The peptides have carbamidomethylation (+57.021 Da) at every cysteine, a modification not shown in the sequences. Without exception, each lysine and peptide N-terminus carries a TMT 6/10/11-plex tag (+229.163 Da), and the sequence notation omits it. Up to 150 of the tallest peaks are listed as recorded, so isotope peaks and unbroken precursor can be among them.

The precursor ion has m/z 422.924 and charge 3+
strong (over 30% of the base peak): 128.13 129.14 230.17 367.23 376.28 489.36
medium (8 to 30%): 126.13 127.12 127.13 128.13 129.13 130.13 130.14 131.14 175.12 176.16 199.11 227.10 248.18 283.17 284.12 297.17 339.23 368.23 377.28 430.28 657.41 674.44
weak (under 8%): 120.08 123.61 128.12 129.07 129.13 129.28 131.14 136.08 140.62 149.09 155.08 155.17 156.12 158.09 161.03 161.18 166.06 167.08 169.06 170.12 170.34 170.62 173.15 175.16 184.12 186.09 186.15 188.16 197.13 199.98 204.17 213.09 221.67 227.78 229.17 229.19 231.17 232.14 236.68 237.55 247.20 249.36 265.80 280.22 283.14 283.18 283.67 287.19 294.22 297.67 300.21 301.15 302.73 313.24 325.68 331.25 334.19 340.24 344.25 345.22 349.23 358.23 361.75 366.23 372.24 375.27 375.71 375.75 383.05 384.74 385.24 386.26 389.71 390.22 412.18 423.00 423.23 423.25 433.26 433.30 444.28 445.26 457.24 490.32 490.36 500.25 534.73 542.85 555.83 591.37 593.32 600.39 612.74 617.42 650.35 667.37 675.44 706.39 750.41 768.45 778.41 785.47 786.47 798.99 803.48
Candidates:
1. HPEGQLK, probability 95%
Modified residues: only the fixed ones; Theoretical neutral mass: 1265.7498 Da; Share of listed intensity explained: 74%; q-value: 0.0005; Measured neutral mass: 1265.750 Da; Peptide ends: one end was not made by the enzyme
Fragment annotation: 126.13 reporter ion; 127.12 reporter ion; 127.13 reporter ion; 128.12 reporter ion; 128.13 reporter ion; 128.13 reporter ion; 129.13 reporter ion; 129.13 reporter ion; 129.14 reporter ion; 130.13 reporter ion; 130.14 reporter ion; 131.14 reporter ion; 131.14 reporter ion; 158.09 internal GQ-CO; 184.12 b1²⁺; 186.09 internal GQ; 199.11 internal PE-CO; 227.10 internal PE; 230.17 tag ion; 231.17 tag ion 13C; 284.12 internal PEG; 297.17 b3²⁺; 297.67 b3²⁺ 13C; 325.68 b4²⁺; 339.23 a1; 340.24 a1 13C; 367.23 b1; 368.23 b1 13C; 376.28 y1; 377.28 y1 13C; 389.71 b5²⁺; 412.18 internal PEGQ; 489.36 y2; 490.36 y2 13C; 593.32 b3; 600.39 y3-NH3; 617.42 y3; 650.35 b4; 657.41 y4-NH3; 674.44 y4; 675.44 y4 13C; 750.41 a5; 778.41 b5; 785.47 y5-H2O; 803.48 y5

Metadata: The biological material was derived from Homo sapiens. Sample details: material: lung tissue; clinical group: never-smoker lung adenocarcinoma without EGFR or ALK alteration; extract: tryptic peptides, high-pH reversed-phase fraction, global proteome; fraction: 13. Protein cleavage by trypsin. The instrument was Q Exactive, and the fragmentation method was HCD.